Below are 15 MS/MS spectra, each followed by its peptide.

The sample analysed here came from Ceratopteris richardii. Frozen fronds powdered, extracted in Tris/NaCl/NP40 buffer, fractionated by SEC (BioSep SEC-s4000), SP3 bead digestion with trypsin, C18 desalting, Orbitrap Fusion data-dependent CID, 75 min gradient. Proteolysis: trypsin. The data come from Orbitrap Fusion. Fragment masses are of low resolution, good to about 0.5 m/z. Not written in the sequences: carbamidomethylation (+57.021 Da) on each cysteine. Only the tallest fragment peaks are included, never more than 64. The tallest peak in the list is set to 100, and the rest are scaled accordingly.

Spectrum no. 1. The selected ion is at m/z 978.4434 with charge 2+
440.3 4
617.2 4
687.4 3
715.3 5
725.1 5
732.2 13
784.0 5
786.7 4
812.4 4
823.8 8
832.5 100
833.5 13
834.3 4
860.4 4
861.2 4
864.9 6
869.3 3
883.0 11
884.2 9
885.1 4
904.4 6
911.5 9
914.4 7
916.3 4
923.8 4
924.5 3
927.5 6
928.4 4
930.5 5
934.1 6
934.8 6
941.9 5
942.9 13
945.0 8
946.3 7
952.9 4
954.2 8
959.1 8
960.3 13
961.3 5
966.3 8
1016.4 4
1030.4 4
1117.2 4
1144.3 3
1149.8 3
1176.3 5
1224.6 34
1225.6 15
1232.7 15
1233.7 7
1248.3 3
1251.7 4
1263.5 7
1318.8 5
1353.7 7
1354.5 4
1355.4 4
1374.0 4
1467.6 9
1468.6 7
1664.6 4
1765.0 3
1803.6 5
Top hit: YEPVNEPSLDNCYISR (prob. 99%)
PTMs: only the fixed ones
Assigned peaks: y14^2 (832.5) | y10 (1224.6) | y10 iso1 (1225.6) | b6 (732.2) | y12 (1467.6) | y12 iso1 (1468.6) | y11 (1353.7) | y7 (927.5) | b6-NH3 (715.3) | y13^2 (784.0) | y11 iso1 (1354.5) | y7 iso1 (928.4) | b8 (916.3)

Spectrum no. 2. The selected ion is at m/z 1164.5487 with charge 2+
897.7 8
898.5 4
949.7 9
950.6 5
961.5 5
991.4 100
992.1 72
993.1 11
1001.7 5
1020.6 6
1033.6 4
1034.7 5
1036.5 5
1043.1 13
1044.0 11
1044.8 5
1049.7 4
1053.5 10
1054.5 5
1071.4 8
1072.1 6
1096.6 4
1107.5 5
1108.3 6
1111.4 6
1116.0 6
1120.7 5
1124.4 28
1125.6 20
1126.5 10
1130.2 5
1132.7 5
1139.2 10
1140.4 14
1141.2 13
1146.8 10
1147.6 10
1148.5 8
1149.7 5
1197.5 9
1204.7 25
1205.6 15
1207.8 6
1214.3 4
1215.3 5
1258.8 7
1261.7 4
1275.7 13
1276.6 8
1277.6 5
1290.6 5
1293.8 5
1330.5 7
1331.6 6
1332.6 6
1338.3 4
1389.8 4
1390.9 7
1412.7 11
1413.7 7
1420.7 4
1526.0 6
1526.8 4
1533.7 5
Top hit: GNAMWNELHAPAGALYSWDPK (prob. 90%)
PTMs: none | From protein: Aconitate hydratase (KP509_10G044400, A0A8T2TYH3)
Assigned peaks: b10 (1124.4) | y11 (1204.7) | b10 iso1 (1125.6) | y11 iso1 (1205.6) | y12 (1275.7) | y13 (1412.7) | b9 (1053.5) | y12 iso1 (1276.6) | y13 iso1 (1413.7) | b13-NH3 (1332.6) | b9 iso1 (1054.5) | b15 (1533.7) | y8-H2O (961.5) | b14 (1420.7)

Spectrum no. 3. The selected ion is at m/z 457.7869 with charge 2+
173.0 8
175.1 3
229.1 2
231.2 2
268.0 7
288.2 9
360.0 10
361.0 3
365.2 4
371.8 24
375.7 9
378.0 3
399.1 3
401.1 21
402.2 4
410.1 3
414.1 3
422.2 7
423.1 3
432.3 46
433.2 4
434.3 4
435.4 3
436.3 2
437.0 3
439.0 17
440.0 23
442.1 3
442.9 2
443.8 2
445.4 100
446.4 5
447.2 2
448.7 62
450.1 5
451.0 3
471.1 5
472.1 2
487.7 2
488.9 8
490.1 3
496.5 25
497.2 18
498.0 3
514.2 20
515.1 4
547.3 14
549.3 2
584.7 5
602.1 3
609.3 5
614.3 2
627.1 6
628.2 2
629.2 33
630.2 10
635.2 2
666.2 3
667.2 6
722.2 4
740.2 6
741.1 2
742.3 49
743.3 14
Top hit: ATIDLILR (prob. 99%)
PTMs: none | From protein: glucose-6-phosphate 1-epimerase (KP509_24G045200, A0A8T2RUH7)
Assigned peaks: precursor-H2O^2 (448.7) | y6 (742.3) | y5 (629.2) | y6^2 (371.8) | y3 or b4 (401.1) | y4 or b5 (514.2) | y4-NH3 (497.2) | y6 iso1 (743.3) | y5 iso1 (630.2) | y2 (288.2) | b2 (173.0) | b3-H2O (268.0) | b6 (627.1) | b7 (740.2) | b6-H2O (609.3) | b7-H2O (722.2) | y1 (175.1) | b7 iso1 (741.1) | b6 iso1 (628.2)

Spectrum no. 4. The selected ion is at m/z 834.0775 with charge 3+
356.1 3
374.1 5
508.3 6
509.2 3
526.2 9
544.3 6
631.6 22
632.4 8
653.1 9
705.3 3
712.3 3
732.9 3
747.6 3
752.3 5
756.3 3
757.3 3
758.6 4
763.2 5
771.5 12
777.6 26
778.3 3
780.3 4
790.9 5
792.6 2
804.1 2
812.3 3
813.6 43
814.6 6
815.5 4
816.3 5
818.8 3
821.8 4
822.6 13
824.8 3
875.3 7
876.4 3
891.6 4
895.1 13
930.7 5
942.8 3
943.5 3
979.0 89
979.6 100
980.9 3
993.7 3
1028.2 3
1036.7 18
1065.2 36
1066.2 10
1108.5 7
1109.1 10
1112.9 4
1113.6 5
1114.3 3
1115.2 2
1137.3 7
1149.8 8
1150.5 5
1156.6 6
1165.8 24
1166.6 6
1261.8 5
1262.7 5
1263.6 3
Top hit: GLGGSGDPAYPGGIFNFLGFGKDEK (prob. 90%)
PTMs: none
Assigned peaks: y18^2 (979.0) | y15^2 (813.6) | y20^2 (1065.2) | y23^3 (777.6) | y23^2 (1165.8) | y19^2 (1036.7) | y16^2 (895.1) | y23-H2O^3 (771.5) | b7-H2O (526.2) | y18^3 (653.1) | b10 (875.3) | y22^2 (1137.3) | b7 (544.3) | y17^2 (930.7) | y7 (780.3) | b9 (712.3) | y6-H2O (705.3)

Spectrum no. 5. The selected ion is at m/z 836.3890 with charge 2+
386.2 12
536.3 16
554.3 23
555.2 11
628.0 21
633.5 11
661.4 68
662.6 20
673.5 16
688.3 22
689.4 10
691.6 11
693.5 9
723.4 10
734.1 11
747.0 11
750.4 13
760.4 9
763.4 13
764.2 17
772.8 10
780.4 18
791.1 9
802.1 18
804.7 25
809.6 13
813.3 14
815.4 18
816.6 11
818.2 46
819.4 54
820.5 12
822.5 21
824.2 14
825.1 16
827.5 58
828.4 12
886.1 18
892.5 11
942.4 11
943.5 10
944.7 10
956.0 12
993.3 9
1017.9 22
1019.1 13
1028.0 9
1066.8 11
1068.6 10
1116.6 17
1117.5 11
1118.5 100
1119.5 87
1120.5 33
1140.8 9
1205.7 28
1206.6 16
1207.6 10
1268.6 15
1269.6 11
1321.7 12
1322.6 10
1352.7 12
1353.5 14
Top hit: ATM[Oxidation]FSPEEDFNVIR (prob. 90%)
PTMs: oxidation on M3 | From protein: glycerophosphodiester phosphodiesterase (KP509_08G056600, A0A8T2UE80)
Assigned peaks: y9 (1118.5) | y9 iso1 (1119.5) | precursor-H2O^2 (827.5) | y10 (1205.7) | b5 (554.3) | b7 (780.4) | y10 iso1 (1206.6) | b5-H2O (536.3) | y12^2 (750.4) | y6 (763.4) | y11 (1352.7) | b5 iso1 (555.2) | y7 (892.5)

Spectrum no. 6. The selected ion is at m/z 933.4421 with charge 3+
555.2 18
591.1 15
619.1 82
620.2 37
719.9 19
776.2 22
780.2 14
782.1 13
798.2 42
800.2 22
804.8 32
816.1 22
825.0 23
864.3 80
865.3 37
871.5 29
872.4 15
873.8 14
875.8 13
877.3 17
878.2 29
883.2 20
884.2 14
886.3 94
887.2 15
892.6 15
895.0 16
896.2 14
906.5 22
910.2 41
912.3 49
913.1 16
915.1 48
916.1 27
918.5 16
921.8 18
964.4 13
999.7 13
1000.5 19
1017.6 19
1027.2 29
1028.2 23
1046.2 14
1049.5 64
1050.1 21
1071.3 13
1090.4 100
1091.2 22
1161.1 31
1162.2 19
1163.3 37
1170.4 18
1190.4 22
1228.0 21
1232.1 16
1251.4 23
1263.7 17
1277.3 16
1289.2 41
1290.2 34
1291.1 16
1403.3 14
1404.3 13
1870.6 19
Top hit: DASAENIVQSHVGHYYVPPDPM[Oxidation]EVK (prob. 90%)
PTMs: oxidation on M22 | From protein: Ureidoglycolate hydrolase (KP509_04G040400, A0A8T2V452)
Assigned peaks: b20^2 (1090.4) | b16^2 (886.3) | y5 (619.1) | y18^2 (1049.5) | b9-H2O or y8-H2O (910.2) | y20^2 (1163.3) | y5 iso1 (620.2) | b15^2 (804.8) | y23^3 (871.5) | y9 (1027.2) | b12 (1251.4) | y9 iso1 (1028.2) | y10 (1190.4) | b8 (800.2) | y21^2 (1228.0) | b17 or y16 (1870.6) | b16-H2O^2 (877.3) | b23^2 (1277.3) | y15^2 (892.6) | y17^2 (999.7) | b8-H2O (782.1)

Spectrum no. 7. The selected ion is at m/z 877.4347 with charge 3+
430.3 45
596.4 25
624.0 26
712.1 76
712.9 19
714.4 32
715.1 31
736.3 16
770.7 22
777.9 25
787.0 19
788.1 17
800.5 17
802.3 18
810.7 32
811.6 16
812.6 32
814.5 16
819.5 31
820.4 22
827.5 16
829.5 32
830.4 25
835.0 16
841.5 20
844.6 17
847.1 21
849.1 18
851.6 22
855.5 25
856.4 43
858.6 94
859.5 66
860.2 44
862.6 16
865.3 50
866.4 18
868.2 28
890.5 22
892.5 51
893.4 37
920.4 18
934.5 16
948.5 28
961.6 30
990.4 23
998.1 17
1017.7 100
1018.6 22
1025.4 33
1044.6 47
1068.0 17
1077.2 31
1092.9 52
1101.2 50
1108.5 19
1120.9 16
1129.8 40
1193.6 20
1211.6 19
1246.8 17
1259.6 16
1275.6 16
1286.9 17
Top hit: VTLSGNQEPVSVDITEAAM[Oxidation]ELGPEK (prob. 90%)
PTMs: oxidation on M19 | From protein: Nucleoid-associated protein (KP509_35G009300, A0A8T2QEH2)
Assigned peaks: b21^2 (1101.2) | b20^2 (1044.6) | y4 (430.3) | b22^2 (1129.8) | b8 (829.5) | y7 (819.5) | y9 (961.6) | y11^2 (596.4) | y8 (890.5) | b12 (1211.6)

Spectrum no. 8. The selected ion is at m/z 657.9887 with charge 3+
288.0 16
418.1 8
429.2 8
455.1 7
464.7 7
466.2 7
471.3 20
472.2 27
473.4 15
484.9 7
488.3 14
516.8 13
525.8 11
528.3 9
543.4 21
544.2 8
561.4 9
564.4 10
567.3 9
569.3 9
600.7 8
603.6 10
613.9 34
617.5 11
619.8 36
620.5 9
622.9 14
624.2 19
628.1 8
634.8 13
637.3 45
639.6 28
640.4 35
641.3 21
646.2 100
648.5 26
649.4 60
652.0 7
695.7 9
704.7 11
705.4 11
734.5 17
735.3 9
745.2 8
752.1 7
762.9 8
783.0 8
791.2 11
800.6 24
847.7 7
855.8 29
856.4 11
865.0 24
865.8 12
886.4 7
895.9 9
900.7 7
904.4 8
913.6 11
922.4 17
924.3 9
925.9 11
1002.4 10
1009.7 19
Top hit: DKEGHGTHTSSTAVGNFVK (prob. 99%)
PTMs: none | From protein: Uncharacterized protein (KP509_02G062000, A0A8T2V9J3)
Assigned peaks: b12^2 or y18^3 (619.8) | y17^2 (865.0) | y16^2 (800.6) | y10 (1009.7) | b6 or y12^2 (624.2) | y9 (922.4) | y7 (734.5) | b10^2 (525.8) | b18^2 (913.6) | y5 (564.4) | b11^2 (569.3) | y7 iso1 (735.3) | b5 (567.3) | precursor-H2O^3 (652.0)

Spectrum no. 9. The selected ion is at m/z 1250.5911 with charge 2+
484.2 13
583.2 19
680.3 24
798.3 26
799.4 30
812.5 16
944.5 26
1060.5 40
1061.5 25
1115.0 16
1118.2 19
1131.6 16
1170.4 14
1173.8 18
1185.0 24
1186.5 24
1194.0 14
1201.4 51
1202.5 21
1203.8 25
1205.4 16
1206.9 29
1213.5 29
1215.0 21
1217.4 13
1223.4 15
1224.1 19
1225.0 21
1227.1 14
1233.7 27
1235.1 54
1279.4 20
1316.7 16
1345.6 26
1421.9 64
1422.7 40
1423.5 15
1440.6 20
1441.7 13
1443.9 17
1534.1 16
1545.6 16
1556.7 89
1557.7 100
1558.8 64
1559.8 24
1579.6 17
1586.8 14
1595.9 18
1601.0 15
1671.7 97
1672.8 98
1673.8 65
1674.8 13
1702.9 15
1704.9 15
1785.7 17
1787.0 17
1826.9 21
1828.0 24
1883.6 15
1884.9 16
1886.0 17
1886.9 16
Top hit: SLADDLTIDPDGNIYVTDTYNGK (prob. 90%)
PTMs: none | From protein: SMP-30/Gluconolactonase/LRE-like region domain-containing protein (KP509_22G062100, A0A8T2S8X6)
Assigned peaks: y14 iso1 (1557.7) | y15 iso1 (1672.8) | y15 (1671.7) | y14 (1556.7) | y9 (1060.5) | b14-H2O (1422.7) | b12 (1213.5) | y7 (798.3) | b9 (944.5) | y9 iso1 (1061.5) | y6-NH3 (680.3) | b14 (1440.6) | y20^2 (1115.0) | b14-H2O iso1 (1423.5) | b16 (1702.9) | b5-H2O (484.2)

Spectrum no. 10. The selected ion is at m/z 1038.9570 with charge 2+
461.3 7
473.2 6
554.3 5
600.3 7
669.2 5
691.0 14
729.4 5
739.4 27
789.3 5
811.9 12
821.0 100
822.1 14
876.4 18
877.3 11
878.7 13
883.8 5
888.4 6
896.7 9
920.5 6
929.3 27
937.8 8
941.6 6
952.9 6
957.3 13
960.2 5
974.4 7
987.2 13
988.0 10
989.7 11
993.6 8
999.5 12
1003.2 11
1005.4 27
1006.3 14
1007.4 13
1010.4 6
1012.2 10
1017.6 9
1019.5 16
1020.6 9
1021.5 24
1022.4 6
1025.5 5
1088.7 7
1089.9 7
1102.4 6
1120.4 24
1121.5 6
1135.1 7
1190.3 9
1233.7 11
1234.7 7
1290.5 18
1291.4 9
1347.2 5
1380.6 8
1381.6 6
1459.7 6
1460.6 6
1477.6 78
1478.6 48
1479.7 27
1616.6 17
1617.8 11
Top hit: GYTDYPFLDEGKDDGAGEK (prob. 99%)
PTMs: none | From protein: NADH:flavin oxidoreductase/NADH oxidase N-terminal domain-containing protein (KP509_04G057800, A0A8T2V0P9)
Assigned peaks: y15^2 (821.0) | y14 (1477.6) | y14 iso1 (1478.6) | y10 (1005.4) | a8 or y17^2 (929.3) | y14^2 (739.4) | y11 (1120.4) | y9 (876.4) | b14 (1616.6) | y10 iso1 (1006.3) | y13^2 or y7 (691.0) | b8 (957.3) | y15-H2O^2 (811.9) | y9 iso1 (877.3) | y13 (1380.6) | y5 (461.3) | b5 (600.3) | y11 iso1 (1121.5) | y14-H2O (1459.7) | y13 iso1 (1381.6) | y18^2 (1010.4) | y11-H2O (1102.4) | a6 (669.2)

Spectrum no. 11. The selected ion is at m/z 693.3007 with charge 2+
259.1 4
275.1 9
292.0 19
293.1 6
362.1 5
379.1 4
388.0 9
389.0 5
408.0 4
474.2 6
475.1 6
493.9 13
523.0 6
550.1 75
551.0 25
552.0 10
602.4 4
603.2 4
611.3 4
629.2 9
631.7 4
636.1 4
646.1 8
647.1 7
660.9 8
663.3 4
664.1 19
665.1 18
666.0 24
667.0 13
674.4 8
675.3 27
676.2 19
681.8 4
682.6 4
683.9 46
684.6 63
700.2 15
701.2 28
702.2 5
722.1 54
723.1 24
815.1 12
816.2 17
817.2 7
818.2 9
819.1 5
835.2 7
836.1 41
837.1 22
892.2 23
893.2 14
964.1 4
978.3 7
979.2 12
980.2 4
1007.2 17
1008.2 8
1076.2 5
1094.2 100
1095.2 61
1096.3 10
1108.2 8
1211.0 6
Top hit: YQSDGLGDPYDR (prob. 99%)
PTMs: none
Assigned peaks: y10 (1094.2) | y4 (550.1) | y10 iso1 (1095.2) | y6 (722.1) | precursor-H2O^2 (683.9) | b8 (836.1) | b5 (551.0) | y6 iso1 (723.1) | y8 (892.2) | b8 iso1 (837.1) | b2 (292.0) | b6 (664.1) | y5 (665.1) | y9 (1007.2) | y8 iso1 (893.2) | b4 (493.9) | b5 iso1 (552.0) | b8-H2O or y7-NH3 (818.2) | y9 iso1 (1008.2) | b6-H2O (646.1) | y7 (835.2) | a5 (523.0) | b3-NH3 (362.1) | b3 (379.1) | a6 (636.1)

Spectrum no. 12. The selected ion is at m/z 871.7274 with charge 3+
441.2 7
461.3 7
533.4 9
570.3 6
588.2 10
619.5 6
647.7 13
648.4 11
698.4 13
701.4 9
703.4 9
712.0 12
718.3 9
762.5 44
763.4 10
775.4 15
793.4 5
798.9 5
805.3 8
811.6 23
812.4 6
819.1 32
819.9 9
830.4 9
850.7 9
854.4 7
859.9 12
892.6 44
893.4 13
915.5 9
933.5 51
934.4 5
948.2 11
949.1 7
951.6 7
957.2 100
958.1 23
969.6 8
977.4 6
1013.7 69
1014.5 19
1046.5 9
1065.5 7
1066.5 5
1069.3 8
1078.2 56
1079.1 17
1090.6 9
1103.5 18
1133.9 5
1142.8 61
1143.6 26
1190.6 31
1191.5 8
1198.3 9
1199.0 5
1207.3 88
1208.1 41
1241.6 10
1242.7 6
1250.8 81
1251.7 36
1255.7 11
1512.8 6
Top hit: ISEEEIEFLTQGGDPYSHESAM[Oxidation]K (prob. 99%)
PTMs: oxidation on M22 | From protein: fructokinase (KP509_06G039100, A0A8T2ULY2)
Assigned peaks: y17^2 (957.2) | y21^2 (1207.3) | y22^2 (1250.8) | y18^2 (1013.7) | y20^2 (1142.8) | y19^2 (1078.2) | y14^2 (762.5) | y16^2 (892.6) | y15^2 (819.1) | y12^2 (647.7) | y13^2 (712.0) | b5 (588.2) | y22-H2O^2 (1241.6) | y6 (718.3) | y9^2 (533.4) | b6 (701.4) | b7 (830.4) | b9 (1090.6) | y21-H2O^2 (1198.3) | y7 (805.3) | y9 (1065.5) | b4-H2O (441.2) | y11^2 (619.5) | b5-H2O (570.3) | b8 (977.4) | y9 iso1 (1066.5)

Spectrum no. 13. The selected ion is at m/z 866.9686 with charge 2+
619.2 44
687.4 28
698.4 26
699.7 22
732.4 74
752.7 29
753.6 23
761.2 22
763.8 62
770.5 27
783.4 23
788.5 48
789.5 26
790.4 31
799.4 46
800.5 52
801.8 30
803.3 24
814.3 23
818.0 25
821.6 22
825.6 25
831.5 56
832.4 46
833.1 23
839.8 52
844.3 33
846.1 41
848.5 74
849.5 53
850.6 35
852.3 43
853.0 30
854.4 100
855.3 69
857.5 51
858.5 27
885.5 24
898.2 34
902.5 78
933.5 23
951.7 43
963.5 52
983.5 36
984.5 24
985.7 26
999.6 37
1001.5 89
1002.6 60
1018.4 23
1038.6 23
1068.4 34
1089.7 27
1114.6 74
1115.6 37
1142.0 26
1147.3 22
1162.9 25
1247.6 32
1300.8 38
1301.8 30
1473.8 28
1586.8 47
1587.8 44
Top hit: GVEFWIVNTDLQALK (prob. 99%)
PTMs: none | From protein: Uncharacterized protein (KP509_32G068700, A0A8T2QUD8)
Assigned peaks: y9 (1001.5) | y8 (902.5) | y10 (1114.6) | b6 (732.4) | y9 iso1 (1002.6) | b7 (831.5) | y7 (788.5) | b14 (1586.8) | b14 iso1 (1587.8) | b5 (619.2) | y11 (1300.8) | y10 iso1 (1115.6) | y11 iso1 (1301.8) | b13 (1473.8) | y6 (687.4) | y7 iso1 (789.5) | y8-NH3 (885.5)

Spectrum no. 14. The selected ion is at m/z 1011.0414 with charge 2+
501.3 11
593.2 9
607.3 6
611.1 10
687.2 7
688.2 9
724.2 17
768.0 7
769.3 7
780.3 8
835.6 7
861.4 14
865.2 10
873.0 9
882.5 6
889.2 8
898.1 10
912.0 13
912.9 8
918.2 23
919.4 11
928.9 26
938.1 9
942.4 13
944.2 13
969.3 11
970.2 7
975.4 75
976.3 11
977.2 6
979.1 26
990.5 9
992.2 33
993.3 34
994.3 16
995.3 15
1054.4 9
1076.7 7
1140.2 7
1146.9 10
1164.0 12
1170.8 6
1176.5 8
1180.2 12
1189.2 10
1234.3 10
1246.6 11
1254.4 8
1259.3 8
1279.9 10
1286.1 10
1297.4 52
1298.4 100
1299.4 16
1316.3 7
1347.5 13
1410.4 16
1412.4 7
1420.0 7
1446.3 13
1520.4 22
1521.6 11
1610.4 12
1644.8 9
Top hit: VSHSSLLPDGM[Oxidation]LPVAPSAVK (prob. 90%)
PTMs: oxidation on M11 | From protein: NADH:flavin oxidoreductase/NADH oxidase N-terminal domain-containing protein (KP509_34G043100, A0A8T2QKV0)
Assigned peaks: b10-H2O (975.4) | y13 (1297.4) | b10 (993.3) | b9-H2O (918.2) | b15 (1520.4) | b7 (724.2) | y14 (1410.4) | b10 iso1 (994.3) | y16 (1610.4) | b9-H2O iso1 (919.4) | b10-H2O iso1 (976.3) | b15 iso1 (1521.6) | b6 (611.1) | b6-H2O (593.2) | b11 (1140.2)

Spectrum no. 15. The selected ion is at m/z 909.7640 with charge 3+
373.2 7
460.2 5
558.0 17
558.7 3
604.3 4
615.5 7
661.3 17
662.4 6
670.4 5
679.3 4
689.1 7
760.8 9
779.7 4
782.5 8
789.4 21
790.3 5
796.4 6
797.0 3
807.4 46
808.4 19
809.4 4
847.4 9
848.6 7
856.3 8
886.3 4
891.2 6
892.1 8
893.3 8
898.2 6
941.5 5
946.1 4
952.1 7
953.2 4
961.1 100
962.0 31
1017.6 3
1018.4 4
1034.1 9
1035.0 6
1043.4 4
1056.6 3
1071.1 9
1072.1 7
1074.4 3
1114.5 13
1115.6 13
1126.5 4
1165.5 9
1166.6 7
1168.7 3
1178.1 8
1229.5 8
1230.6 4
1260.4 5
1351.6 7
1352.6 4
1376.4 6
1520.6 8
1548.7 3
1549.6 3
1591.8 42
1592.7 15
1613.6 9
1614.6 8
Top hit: LTGTDVGYPGGFWFDPLGWGSGSPEK (prob. 99%)
PTMs: none
Assigned peaks: y18^2 (961.1) | b8 or b15^2 (807.4) | b8-H2O (789.4) | y7 (661.3) | y11^2 (558.0) | y11 (1114.5) | y20^2 (1071.1) | b12 (1165.5) | b19^2 (1034.1) | y8 (847.4) | b15 (1613.6) | b16^2 (856.3) | b15 iso1 (1614.6) | y12 (1229.5) | b12 iso1 (1166.6) | b13 (1351.6) | y7 iso1 (662.4) | y4 (460.2) | b8-H2O iso1 (790.3) | b13 iso1 (1352.6) | y12 iso1 (1230.6) | b11 (1018.4) | y6 (604.3) | y10 (1017.6)